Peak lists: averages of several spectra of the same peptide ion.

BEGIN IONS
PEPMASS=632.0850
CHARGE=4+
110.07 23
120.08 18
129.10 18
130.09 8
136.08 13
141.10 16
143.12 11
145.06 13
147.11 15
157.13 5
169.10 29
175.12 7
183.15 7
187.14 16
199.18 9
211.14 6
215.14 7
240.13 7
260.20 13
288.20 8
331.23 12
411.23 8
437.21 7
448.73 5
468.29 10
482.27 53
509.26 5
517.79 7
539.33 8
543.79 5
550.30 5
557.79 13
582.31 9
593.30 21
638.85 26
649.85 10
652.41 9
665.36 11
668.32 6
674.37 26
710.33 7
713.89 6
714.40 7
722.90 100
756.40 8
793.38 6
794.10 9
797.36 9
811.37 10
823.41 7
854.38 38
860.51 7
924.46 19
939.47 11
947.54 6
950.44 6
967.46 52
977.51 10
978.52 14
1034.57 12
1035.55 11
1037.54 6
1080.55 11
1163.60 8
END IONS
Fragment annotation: y1 +K at 147.11 | y2 +L at 260.20 | y3 +A at 331.23 | y4 +H at 468.29 | y5 +A at 539.33 | y6 +L at 652.41 | y8 +HA at 860.51 | y9 +S at 947.54 | y10 +S at 1034.57 | y10²⁺ at 517.79 | y11 +E at 1163.60 | y11²⁺ at 582.31 | y12²⁺ +L at 638.85 | y13²⁺ +A at 674.37 | y14²⁺ +P at 722.90 | y14³⁺ at 482.27 | b2 +TL at 215.14 | y1-H2O at 129.10 | y1-NH3 at 130.09 | y13-H2O²⁺ at 665.36 | y14-H2O²⁺ at 713.89 | b8-H2O at 950.44 | a2 at 187.14 | int(PA-CO) at 141.10 | int(PA) at 169.10 | int(IP-CO) at 183.15 | int(IP) at 211.14 | int(PALE) at 411.23 | imm. H at 110.07 | y14-H2O²⁺+i at 714.40
Candidates:
* TLC(+57.02)LHE(+43.99)GIIPALESSHALAHALK	0.98
PTMs: carbamidomethylation on C3 and carboxylation on E6
Intensity explained: 55%
Protein: Tryptophan synthase beta chain (trpB, P0A879)
Location: 338-360

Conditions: Source species: Escherichia coli. MS/MS fragmentation: HCD.